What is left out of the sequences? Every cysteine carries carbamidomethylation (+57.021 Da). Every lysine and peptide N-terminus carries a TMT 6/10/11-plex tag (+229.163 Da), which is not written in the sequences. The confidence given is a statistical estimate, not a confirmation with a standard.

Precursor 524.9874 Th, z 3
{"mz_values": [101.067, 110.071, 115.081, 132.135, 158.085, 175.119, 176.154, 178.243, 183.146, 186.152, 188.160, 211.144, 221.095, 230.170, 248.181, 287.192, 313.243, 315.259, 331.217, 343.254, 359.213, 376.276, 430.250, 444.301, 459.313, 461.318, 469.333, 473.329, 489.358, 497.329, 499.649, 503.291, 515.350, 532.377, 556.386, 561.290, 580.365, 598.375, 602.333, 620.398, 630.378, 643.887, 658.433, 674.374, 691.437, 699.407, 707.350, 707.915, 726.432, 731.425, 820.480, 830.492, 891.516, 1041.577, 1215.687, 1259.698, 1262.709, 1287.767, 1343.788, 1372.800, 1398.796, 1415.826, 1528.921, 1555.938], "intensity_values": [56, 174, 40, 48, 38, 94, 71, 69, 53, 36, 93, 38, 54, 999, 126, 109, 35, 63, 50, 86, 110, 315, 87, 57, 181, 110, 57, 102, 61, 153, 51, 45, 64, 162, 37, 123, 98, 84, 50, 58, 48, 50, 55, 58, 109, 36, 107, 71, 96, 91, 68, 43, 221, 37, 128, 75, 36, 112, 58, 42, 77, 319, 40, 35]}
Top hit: GPLTQVTDRK
How sure: 0.99
Chemical formula: C63[13C]8H123N17[15N]2O20; Precursor mass error: +0.2 ppm; Matched intensity: 38%; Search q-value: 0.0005; Neutral mass: 1571.940 Da; Order not shown by the fragments: P2-L3, V6-D8
Matched peaks: 230.170 = intact tag; 376.276 = y1; 532.377 = y2; 497.329 = b3; 287.192 = b1; 580.365 = b4-H2O; 726.432 = b5; 731.425 = y4-NH3; 598.375 = b4; 515.350 = y2-NH3; 469.333 = a3; 643.887 = y9^2+; 630.378 = y3-NH3; 830.492 = y5-NH3; 1041.577 = b8

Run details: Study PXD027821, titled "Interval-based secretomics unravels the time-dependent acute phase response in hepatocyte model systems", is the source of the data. The sample was taken from Homo sapiens. The sample: material: secretome (cell culture supernatant). Protease used: trypsin. Tandem mass spectra were obtained on Q Exactive.